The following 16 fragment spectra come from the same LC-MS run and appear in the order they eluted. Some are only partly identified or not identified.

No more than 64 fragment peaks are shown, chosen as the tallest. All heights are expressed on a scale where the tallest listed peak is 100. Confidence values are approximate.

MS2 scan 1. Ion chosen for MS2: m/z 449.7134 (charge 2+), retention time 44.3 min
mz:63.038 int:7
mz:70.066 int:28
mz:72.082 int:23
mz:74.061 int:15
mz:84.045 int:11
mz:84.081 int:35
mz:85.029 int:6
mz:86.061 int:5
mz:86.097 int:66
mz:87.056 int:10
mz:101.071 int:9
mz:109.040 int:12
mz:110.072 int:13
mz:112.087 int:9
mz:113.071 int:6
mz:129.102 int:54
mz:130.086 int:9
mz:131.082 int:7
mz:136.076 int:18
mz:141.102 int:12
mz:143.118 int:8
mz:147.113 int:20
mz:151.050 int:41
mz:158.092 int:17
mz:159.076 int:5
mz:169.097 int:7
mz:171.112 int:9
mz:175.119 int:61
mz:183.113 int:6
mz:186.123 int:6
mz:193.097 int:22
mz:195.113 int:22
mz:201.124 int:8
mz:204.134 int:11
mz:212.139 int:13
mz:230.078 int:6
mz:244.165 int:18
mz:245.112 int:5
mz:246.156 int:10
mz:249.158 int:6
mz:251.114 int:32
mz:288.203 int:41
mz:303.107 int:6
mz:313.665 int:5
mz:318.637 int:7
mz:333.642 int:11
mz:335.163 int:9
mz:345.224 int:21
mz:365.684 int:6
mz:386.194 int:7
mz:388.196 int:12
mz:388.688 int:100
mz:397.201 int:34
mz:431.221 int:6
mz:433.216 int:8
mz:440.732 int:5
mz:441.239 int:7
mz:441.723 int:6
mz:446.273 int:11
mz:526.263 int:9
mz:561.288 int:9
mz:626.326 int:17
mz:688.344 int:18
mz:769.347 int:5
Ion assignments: none
Best hit: unknown

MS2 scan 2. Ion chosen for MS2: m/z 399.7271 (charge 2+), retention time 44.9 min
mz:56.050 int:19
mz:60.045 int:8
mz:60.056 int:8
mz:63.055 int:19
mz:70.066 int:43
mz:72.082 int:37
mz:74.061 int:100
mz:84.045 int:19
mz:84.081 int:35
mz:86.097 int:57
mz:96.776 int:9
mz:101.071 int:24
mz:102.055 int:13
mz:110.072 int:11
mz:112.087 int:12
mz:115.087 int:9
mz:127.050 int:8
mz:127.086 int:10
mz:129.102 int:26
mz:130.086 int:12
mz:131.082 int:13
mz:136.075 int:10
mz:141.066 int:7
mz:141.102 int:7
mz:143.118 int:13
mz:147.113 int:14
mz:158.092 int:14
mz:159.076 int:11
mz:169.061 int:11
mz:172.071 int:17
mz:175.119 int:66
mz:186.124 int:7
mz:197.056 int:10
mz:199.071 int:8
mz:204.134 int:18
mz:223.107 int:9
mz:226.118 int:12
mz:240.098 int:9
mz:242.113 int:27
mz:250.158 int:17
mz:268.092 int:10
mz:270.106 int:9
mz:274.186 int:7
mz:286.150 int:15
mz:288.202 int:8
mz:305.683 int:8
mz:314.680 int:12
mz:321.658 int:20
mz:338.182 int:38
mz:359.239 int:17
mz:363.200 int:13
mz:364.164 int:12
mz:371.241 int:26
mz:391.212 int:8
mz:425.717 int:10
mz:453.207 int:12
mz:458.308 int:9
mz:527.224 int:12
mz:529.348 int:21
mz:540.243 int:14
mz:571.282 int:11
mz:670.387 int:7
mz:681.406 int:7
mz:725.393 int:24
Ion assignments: 70.066 imm. P; 72.082 imm. V; 84.045 imm. E-H2O; 86.097 imm. L/I; 102.055 a1; 112.087 imm. R-NH3; 158.092 y1-NH3; 159.076 a2; 169.061 b2-H2O; 175.119 y1; 288.202 y2; 359.239 y3; 391.212 precursor-NH3++; 458.308 y4
Best hit: EGGPVALR (confidence 65%); alternatively anything else (confidence 35%)

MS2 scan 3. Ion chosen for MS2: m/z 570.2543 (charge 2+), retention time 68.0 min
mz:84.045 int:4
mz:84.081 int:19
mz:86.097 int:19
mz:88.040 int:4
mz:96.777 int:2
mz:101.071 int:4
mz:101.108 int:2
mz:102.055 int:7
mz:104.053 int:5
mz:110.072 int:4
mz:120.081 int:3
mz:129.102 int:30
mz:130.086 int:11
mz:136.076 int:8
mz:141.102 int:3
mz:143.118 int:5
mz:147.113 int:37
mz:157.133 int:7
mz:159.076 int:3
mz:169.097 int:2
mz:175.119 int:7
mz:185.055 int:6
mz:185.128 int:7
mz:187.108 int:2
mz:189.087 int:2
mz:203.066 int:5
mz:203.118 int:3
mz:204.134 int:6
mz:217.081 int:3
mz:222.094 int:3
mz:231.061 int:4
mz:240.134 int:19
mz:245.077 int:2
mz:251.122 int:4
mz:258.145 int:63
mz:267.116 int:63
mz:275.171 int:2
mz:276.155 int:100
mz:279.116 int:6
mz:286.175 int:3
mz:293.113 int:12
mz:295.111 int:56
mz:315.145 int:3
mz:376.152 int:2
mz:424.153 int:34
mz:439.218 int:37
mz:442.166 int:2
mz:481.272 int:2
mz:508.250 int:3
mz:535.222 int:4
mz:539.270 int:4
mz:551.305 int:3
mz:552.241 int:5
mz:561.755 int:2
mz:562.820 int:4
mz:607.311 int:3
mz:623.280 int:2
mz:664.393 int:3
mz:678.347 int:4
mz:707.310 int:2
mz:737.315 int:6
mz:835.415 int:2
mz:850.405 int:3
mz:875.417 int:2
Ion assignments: none
Best hit: unassigned

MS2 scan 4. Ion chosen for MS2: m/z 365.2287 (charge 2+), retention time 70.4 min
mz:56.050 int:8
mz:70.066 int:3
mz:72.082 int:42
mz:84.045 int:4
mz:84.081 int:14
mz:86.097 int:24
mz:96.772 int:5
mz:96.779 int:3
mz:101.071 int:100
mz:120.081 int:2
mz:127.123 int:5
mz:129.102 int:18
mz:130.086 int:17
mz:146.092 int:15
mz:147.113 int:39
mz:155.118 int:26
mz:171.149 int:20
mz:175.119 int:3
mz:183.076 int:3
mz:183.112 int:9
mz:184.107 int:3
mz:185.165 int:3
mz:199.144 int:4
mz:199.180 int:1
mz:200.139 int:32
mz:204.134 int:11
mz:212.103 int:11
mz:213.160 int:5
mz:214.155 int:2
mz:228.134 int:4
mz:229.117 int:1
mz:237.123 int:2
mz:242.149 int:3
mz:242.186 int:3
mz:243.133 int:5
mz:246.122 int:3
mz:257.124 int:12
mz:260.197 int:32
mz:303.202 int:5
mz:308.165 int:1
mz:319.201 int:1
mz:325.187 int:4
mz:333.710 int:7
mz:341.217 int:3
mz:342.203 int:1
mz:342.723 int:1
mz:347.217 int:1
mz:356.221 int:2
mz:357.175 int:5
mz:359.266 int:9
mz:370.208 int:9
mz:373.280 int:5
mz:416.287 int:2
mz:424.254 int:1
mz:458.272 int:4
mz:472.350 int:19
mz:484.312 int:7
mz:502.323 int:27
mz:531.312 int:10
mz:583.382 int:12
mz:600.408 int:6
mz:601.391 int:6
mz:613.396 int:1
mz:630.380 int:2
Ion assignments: 84.045 imm. E-H2O; 84.081 imm. K-NH3; 86.097 imm. L/I; 129.102 y1-H2O; 130.086 y1-NH3; 147.113 y1; 200.139 a3; 228.134 b3; 242.186 y2-H2O; 260.197 y2; 356.221 precursor-H2O++; 357.175 b4; 373.280 y3; 484.312 y4-H2O; 502.323 y4
Best hit: GGLELLK (confidence 65%); alternatively anything else (confidence 35%)

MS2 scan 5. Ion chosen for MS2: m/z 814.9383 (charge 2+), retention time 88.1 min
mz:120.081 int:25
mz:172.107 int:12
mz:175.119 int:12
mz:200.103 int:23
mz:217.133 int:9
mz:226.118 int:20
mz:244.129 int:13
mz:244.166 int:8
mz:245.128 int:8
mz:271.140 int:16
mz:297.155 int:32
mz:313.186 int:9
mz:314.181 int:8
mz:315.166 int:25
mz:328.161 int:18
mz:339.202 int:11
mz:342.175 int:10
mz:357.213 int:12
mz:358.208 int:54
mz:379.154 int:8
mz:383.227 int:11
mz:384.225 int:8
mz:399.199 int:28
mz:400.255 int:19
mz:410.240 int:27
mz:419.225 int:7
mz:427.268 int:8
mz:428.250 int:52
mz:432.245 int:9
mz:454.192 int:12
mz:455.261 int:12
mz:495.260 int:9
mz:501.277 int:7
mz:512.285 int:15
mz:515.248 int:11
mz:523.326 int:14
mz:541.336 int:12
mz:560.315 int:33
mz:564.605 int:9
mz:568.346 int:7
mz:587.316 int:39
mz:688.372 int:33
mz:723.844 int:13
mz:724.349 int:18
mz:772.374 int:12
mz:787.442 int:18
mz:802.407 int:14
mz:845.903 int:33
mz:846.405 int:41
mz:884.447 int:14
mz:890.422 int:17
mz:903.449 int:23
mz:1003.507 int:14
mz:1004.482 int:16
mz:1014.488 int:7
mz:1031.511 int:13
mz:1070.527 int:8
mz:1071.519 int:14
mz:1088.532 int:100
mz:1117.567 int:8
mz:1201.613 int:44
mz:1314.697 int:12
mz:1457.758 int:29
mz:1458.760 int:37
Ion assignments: none
Best hit: unidentified

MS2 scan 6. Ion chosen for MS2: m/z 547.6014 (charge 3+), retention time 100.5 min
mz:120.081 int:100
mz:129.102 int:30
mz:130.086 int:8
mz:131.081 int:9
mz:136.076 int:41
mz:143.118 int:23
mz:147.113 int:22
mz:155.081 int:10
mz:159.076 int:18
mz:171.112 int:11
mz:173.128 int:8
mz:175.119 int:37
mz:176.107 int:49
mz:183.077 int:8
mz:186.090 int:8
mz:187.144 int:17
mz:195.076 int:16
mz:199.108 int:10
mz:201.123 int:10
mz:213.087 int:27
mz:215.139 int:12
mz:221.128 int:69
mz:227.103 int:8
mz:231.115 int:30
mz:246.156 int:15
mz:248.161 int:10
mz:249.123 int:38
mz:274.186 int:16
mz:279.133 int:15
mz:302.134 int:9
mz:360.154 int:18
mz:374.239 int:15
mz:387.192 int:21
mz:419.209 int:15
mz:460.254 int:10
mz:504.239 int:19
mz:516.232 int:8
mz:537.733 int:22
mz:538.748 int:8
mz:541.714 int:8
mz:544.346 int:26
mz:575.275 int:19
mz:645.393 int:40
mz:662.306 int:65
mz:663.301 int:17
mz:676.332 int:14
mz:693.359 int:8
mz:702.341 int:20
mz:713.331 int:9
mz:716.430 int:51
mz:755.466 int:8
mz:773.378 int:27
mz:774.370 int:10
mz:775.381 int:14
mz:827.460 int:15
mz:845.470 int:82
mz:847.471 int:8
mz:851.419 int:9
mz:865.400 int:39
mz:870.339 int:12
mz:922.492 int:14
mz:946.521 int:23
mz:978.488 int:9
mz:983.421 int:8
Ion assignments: none
Best hit: no peptide assigned

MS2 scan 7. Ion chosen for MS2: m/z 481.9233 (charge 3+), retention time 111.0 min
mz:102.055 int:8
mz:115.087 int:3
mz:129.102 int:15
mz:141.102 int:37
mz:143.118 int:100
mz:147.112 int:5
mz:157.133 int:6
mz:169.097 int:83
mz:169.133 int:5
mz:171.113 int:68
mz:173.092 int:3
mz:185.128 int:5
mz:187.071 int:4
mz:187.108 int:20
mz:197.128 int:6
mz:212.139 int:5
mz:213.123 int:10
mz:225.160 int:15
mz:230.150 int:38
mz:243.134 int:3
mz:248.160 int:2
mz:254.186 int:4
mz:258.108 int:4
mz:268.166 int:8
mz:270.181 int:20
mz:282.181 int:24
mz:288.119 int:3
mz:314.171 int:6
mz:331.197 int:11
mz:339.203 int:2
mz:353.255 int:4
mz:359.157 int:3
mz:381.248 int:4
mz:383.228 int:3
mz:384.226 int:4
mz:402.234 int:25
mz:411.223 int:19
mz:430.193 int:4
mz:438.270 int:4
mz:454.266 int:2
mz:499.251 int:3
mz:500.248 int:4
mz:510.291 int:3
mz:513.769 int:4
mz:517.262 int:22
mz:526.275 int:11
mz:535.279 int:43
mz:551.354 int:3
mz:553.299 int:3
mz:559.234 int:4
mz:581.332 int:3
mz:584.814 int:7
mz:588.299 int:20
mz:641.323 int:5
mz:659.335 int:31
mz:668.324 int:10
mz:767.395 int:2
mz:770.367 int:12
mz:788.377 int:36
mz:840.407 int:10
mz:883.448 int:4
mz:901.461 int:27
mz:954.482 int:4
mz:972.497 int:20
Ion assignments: none
Best hit: none found

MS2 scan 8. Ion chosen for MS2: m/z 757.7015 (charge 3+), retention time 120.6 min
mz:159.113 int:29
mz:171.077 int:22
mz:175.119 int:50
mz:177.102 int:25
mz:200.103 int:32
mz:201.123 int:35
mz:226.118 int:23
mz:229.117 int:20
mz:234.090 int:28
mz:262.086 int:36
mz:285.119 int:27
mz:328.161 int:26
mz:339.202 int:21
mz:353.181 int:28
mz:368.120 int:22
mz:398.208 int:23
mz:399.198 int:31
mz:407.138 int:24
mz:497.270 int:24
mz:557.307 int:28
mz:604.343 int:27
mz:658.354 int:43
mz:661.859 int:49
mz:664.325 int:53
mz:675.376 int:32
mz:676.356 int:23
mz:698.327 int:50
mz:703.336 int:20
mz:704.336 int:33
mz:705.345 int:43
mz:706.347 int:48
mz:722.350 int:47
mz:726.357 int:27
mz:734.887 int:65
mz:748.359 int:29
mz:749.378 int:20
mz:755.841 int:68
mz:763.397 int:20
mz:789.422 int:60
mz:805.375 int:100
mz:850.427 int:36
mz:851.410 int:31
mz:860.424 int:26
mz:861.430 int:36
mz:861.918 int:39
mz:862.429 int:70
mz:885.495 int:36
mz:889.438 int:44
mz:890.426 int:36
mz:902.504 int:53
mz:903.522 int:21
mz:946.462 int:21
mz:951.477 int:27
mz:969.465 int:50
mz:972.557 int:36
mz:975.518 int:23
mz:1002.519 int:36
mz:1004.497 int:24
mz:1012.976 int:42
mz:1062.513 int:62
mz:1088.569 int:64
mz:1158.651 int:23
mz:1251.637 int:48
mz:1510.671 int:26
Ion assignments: none
Best hit: unassigned
Part of the spectrum fits: C(cam)TYGELNASQLTR/2 at m/z 756.86, with 175.119 y1; 262.086 b2; 604.343 y5; 675.376 y6; 789.422 y7; 902.504 y8; 1088.569 y10; 1251.637 y11

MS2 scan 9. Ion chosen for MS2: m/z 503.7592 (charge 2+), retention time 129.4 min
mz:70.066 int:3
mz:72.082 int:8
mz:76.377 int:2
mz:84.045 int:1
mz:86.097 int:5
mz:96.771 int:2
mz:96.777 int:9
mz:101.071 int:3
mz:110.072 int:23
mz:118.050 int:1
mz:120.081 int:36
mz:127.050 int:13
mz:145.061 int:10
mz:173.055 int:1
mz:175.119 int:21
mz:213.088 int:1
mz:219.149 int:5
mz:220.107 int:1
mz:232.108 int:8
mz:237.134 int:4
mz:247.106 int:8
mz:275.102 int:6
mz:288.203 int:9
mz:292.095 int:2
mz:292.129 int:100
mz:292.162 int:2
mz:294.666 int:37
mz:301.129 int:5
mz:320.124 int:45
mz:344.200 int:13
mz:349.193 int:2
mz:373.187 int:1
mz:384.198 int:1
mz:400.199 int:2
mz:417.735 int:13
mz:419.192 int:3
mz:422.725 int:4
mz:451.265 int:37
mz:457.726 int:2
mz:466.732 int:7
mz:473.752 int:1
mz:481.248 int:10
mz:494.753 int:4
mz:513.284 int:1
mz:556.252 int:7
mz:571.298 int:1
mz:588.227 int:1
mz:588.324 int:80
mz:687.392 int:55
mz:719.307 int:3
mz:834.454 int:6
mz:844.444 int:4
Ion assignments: none
Best hit: unidentified

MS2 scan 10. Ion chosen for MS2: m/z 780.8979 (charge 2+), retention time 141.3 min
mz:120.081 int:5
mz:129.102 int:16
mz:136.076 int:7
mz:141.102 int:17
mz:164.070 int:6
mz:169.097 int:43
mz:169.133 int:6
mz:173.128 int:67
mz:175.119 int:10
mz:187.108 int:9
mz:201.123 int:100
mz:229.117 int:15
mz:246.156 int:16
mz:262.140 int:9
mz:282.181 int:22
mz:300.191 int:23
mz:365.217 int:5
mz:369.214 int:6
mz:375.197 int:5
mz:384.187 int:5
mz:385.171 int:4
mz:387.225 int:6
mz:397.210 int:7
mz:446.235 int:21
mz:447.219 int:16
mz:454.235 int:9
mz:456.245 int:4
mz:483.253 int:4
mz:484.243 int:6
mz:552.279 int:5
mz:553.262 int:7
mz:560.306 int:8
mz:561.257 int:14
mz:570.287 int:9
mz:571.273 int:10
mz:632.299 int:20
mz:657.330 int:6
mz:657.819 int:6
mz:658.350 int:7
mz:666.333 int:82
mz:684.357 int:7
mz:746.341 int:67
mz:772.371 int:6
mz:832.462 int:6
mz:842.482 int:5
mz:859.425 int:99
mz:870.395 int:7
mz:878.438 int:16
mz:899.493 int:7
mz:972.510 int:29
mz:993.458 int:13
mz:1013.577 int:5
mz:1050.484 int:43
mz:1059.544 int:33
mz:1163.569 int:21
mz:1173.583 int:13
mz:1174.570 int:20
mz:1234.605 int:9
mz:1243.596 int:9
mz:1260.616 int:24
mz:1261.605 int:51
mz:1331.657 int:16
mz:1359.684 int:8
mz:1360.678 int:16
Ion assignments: none
Best hit: unidentified
Part of the spectrum fits: SIVSNSIINADAEAR/2 at m/z 780.40, with 175.119 y1; 201.123 b2; 246.156 y2; 300.191 b3; 375.197 y3; 387.225 b4; 446.235 y4; 632.299 y6; 746.341 y7; 859.425 y8; 972.510 y9; 1059.544 y10; 1173.583 y11; 1260.616 y12; 1359.684 y13

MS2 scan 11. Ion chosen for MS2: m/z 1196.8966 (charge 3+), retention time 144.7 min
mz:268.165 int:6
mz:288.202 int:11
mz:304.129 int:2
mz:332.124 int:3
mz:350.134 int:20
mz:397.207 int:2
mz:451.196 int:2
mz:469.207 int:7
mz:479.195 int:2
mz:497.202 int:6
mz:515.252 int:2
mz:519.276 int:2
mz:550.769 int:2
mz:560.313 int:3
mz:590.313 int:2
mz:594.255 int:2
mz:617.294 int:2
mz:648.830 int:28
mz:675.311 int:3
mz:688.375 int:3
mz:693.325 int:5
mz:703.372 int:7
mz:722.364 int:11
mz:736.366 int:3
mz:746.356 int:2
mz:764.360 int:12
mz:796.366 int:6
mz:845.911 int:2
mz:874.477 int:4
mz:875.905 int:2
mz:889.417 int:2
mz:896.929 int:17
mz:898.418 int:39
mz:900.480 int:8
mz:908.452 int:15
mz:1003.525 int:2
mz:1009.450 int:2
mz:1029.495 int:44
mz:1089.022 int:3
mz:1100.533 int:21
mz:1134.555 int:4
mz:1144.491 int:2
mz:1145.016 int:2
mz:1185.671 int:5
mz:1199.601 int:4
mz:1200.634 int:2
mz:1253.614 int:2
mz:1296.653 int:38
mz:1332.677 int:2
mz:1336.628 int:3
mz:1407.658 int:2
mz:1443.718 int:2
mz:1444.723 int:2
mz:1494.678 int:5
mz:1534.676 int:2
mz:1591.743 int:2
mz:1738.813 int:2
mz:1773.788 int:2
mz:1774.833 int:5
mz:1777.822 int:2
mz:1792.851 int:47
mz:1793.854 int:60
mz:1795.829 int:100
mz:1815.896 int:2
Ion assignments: none
Best hit: unknown

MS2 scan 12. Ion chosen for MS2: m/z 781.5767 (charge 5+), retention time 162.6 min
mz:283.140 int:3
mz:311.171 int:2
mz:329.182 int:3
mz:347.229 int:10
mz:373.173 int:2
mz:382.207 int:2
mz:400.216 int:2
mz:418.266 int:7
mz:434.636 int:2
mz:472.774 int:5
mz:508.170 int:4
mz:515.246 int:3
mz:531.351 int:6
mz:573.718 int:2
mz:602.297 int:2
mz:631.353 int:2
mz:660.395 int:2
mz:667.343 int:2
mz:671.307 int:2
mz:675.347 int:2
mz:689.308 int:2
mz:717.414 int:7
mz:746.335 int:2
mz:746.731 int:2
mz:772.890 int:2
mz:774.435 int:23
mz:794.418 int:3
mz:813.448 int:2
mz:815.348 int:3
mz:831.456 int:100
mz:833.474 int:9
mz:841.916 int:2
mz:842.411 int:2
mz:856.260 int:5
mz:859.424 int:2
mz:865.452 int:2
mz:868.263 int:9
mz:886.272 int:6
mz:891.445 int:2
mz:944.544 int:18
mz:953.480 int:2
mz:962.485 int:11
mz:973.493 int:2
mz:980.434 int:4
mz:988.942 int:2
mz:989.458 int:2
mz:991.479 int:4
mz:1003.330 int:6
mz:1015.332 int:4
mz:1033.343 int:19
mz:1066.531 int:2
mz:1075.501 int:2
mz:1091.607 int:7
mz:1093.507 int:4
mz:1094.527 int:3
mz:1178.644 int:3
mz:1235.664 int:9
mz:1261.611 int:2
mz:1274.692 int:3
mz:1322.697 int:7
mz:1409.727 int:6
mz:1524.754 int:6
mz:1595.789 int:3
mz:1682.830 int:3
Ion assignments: none
Best hit: unassigned

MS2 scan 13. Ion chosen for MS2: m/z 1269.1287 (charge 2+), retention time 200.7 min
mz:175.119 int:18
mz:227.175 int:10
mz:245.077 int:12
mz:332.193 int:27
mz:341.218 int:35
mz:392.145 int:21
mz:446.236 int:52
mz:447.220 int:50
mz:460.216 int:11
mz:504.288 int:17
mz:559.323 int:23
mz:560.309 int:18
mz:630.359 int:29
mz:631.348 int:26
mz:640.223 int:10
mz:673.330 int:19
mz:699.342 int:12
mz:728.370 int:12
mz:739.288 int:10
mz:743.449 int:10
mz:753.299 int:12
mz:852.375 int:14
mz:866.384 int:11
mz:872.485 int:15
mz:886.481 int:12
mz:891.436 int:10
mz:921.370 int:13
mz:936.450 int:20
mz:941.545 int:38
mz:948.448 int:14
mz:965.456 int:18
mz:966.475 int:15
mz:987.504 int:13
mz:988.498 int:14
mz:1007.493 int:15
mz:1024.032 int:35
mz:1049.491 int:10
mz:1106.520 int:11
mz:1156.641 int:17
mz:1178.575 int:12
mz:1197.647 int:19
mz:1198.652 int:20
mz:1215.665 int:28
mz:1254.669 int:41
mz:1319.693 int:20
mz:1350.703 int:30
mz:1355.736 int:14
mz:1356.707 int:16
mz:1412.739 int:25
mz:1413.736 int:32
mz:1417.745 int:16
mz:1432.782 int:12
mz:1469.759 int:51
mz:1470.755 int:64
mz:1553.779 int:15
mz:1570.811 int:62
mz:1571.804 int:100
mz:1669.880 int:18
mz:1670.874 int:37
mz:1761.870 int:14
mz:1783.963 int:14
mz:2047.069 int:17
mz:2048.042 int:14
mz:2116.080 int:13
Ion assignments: 175.119 y1; 245.077 b2; 392.145 b3; 941.545 y8; 1024.032 y17++; 1156.641 y10; 1319.693 y11; 1432.782 y12; 2047.069 y17
Best hit: DEFVPLM(ox)QEIYSQPVQESLIR (confidence 90%)

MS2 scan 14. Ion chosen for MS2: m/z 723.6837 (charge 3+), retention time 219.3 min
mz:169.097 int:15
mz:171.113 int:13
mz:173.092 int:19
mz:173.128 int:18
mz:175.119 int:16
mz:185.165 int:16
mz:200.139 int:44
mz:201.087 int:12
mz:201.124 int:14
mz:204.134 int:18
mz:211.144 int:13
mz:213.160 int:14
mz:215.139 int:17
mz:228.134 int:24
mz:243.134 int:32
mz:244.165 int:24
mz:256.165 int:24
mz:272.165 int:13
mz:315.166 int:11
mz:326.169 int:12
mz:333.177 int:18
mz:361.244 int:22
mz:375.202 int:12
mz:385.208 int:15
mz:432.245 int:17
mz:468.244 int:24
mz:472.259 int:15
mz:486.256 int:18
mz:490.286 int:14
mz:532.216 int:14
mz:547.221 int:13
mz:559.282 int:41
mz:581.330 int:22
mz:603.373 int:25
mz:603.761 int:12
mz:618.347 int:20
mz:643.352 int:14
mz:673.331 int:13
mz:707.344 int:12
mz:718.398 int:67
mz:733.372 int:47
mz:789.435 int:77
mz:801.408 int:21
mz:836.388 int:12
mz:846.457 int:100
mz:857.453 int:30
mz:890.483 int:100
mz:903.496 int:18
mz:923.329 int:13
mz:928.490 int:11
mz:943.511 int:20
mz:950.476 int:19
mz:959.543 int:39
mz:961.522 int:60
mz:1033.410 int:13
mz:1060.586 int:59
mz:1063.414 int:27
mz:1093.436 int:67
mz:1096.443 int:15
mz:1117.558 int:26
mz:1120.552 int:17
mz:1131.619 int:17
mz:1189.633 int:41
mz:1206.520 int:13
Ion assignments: none
Best hit: no reliable match

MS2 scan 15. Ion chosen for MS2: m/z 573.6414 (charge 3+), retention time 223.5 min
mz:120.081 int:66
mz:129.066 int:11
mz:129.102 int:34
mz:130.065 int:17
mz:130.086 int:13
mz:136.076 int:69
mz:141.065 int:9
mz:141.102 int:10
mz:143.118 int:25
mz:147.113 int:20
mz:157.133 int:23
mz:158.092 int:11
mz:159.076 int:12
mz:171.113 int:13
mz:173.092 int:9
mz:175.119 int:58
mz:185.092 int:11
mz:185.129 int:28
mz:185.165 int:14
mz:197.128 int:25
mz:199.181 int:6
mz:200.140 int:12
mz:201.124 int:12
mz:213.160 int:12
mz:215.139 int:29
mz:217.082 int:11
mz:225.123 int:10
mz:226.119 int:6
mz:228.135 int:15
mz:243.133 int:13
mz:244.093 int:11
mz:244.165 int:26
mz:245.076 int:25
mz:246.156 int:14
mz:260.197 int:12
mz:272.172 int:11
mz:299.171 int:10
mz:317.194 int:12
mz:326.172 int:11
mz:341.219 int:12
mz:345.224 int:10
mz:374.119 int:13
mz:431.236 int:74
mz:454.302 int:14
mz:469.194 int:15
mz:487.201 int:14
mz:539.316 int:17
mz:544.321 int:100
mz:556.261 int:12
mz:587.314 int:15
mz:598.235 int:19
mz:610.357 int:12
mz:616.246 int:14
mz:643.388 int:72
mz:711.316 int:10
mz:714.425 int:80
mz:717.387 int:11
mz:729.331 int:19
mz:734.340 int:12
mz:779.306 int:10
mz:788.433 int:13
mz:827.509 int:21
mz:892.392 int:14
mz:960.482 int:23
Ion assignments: 136.076 imm. Y; 143.118 int AV-CO; 157.133 int LA-CO; 158.092 y1-NH3; 171.113 int AV; 175.119 y1; 185.129 int LA; 185.165 int VL-CO; 200.140 int LN-CO; 213.160 int VL; 215.139 a2; 217.082 int DE-CO; 225.123 b2-H2O; 228.135 int LN; 243.133 b2; 245.076 int DE; 246.156 y2; 299.171 int LNA; 317.194 y3; 374.119 int DEE; 431.236 y4; 469.194 b4-H2O; 487.201 b4; 544.321 y5; 598.235 b5-H2O; 616.246 b5; 643.388 y6; 711.316 b6-H2O; 714.425 y7; 729.331 b6; 827.509 y8; 892.392 b7
Best hit: EIDEELYLAVLNAAR (confidence 90%)

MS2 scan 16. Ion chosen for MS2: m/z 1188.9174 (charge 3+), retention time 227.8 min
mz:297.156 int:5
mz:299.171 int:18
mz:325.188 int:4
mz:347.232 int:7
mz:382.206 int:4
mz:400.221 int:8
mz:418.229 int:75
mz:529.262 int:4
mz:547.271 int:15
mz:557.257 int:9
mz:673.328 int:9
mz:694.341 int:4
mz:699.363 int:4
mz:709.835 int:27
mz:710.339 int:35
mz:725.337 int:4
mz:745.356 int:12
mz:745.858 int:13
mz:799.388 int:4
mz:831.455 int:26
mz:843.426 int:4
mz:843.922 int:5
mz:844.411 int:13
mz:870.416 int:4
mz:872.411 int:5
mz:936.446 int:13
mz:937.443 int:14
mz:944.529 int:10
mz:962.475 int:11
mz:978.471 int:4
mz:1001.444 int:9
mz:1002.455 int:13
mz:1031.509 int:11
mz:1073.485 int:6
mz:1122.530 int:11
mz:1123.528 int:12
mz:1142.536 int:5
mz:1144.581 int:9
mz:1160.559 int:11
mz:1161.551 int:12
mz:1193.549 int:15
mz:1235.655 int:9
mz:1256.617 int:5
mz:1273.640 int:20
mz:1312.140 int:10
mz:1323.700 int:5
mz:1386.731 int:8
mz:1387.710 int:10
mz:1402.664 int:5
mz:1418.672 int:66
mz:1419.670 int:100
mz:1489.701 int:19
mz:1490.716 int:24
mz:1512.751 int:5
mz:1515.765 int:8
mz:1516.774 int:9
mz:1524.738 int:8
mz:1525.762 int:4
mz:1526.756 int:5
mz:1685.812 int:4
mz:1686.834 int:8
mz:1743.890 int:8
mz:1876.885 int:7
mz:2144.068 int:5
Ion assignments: none
Best hit: no peptide assigned

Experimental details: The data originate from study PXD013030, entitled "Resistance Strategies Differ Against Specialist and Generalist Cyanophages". Enzyme: trypsin. The spectra come from Q Exactive, and fragmentation was by HCD.